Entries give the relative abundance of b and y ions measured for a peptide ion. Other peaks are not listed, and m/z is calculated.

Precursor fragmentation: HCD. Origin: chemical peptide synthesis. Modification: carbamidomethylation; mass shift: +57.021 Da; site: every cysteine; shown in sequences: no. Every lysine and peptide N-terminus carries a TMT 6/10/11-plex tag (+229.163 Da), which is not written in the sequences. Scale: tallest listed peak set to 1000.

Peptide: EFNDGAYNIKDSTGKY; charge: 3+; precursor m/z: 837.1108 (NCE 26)
735.351(500) b4
784.440(500) y5
863.446(1000) b11++
887.991(1000) y12++

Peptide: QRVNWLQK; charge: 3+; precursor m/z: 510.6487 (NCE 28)
252.671(15) y2++
257.669(123) b2++
307.203(31) b3++
309.213(31) y3++
358.229(46) b1
364.224(138) b4++
376.276(477) y1
457.264(169) b5++
459.274(15) y5++
504.334(1000) y2
513.806(246) b6++
577.835(185) b7++
613.398(31) b3
617.418(369) y3
727.441(77) b4
803.498(92) y4
913.521(62) b5
917.541(62) y5
1016.609(46) y6
1026.605(62) b6
1154.663(46) b7

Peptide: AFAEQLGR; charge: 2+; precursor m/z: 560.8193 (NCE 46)
175.119(800) y1
232.140(210) y2
301.207(660) b1
345.224(150) y3
448.276(800) b2
473.283(280) y4
519.313(1000) b3
602.326(60) y5
648.355(970) b4
673.363(140) y6
776.414(350) b5
820.431(180) y7
889.498(10) b6

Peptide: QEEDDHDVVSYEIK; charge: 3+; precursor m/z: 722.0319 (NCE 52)
358.229(580) b1
376.276(440) y1
487.271(430) b2
489.360(170) y2
492.217(130) b6++
549.730(150) b7++
616.314(210) b3
618.402(60) y3
731.341(480) b4
781.466(10) y4
846.368(1000) b5
868.498(10) y5
1098.454(10) b7

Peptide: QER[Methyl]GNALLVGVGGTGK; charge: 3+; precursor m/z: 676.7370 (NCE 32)
267.676(10) y3++
329.198(30) b3++
358.229(20) b1
374.232(30) y6++
376.276(60) y1
402.742(30) y7++
414.730(20) b5++
433.297(250) y2
450.248(60) b6++
452.277(40) y8++
487.271(20) b2
506.790(370) b7++
534.345(130) y3
563.333(740) b8++
591.366(320) y4
612.867(480) b9++
641.377(750) b10++
648.388(1000) y5
690.912(370) b11++
719.422(180) b12++
747.456(120) y6
747.933(50) b13++
771.470(10) y14++
798.457(40) b14++
804.478(520) y7
826.968(10) b15++
899.490(20) b6
903.546(160) y8
1012.574(50) b7
1016.630(30) y9
1125.658(80) b8
1224.726(40) b9
1281.748(40) b10

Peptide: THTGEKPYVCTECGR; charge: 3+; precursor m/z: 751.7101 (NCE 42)
175.119(560) y1
232.140(210) y2
331.218(720) b1
392.171(790) y3
468.277(420) b2
556.827(540) b6++
569.324(280) b3
622.261(200) y5
686.885(310) b8++
736.419(210) b9++
749.871(280) y10++
755.389(460) b5
782.292(360) y6
842.903(160) y12++
881.360(240) y7
893.427(310) y13++
1044.424(150) y8
1141.476(1000) y9

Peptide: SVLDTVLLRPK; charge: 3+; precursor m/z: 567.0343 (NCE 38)
237.168(80) y2++
315.218(20) y3++
317.202(130) b1
371.760(40) y4++
376.276(130) y1
416.271(140) b2
428.303(30) y5++
473.328(860) y2
477.837(40) y6++
528.361(1000) y7++
529.355(180) b3
585.874(60) y8++
613.887(180) b9++
629.430(30) y3
642.416(120) y9++
644.382(540) b4
662.414(30) b10++
691.950(110) y10++
742.514(40) y4
745.429(260) b5
844.498(210) b6
855.598(40) y5
954.666(10) y6
957.582(90) b7
1055.714(20) y7
1070.666(20) b8
1170.741(40) y8
1283.825(20) y9

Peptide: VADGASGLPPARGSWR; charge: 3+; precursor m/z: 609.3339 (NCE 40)
175.119(1000) y1
329.239(470) b1
400.276(160) b2
415.225(40) y7++
463.751(420) y8++
505.252(150) y4
515.303(450) b3
520.293(40) y9++
548.804(30) y10++
572.324(320) b4
592.320(80) y11++
627.839(50) y12++
643.361(260) b5
656.349(740) y13++
661.375(50) b12++
713.863(80) y14++
730.393(210) b6
732.390(30) y6
733.402(70) b14++
749.381(130) y15++
787.415(890) b7
826.441(150) b15++
829.443(100) y7
900.499(220) b8
926.495(210) y8
1183.633(40) y11

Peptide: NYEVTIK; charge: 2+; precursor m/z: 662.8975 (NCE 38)
344.213(750) b1
376.276(1000) y1
489.360(420) y2
507.276(350) b2
590.407(690) y3
636.319(990) b3
689.476(430) y4
735.387(550) b4
818.518(210) y5
836.435(460) b5
949.519(190) b6
981.582(210) y6

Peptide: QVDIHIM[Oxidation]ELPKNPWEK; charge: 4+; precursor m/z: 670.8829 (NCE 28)
411.737(273) b5++
468.279(91) b6++
572.324(818) b3
662.860(91) b9++
666.041(91) y12+++
678.906(364) y7++
685.408(91) b4
703.736(1000) y13+++
873.487(91) y10++

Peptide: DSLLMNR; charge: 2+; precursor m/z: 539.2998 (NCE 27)
175.119(1000) y1
289.162(80) y2
345.197(640) b1
420.202(70) y3
432.229(100) b2
533.286(130) y4
545.313(440) b3
646.370(100) y5
658.397(830) b4
733.403(530) y6
789.438(580) b5
903.481(490) b6

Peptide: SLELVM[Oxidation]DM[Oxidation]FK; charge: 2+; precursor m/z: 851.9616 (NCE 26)
317.202(370) b1
376.276(610) y1
430.286(410) b2
523.344(230) y2
559.329(1000) b3
670.380(760) y3
672.413(940) b4
771.481(930) b5
785.406(230) y4
932.442(270) y5
1031.510(270) y6
1033.544(630) b7
1144.594(290) y7
1327.648(130) b9

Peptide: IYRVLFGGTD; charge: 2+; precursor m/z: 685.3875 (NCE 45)
134.045(229) y1
235.092(438) y2
292.114(62) y3
343.254(1000) b1
437.789(104) b5++
496.204(62) y5
506.318(479) b2
511.323(42) b6++
539.834(83) b7++
568.345(83) b8++
662.419(83) b3
761.487(42) b4
864.457(62) y8
1027.521(125) y9

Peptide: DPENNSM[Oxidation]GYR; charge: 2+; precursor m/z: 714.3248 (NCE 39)
175.119(160) y1
338.182(20) y2
345.197(1000) b1
395.204(80) y3
442.250(20) b2
542.230(20) y9++
571.292(100) b3
685.335(90) b4
799.378(80) b5
857.357(20) y7
886.410(70) b6
1033.446(10) b7
1083.452(110) y9
1090.467(10) b8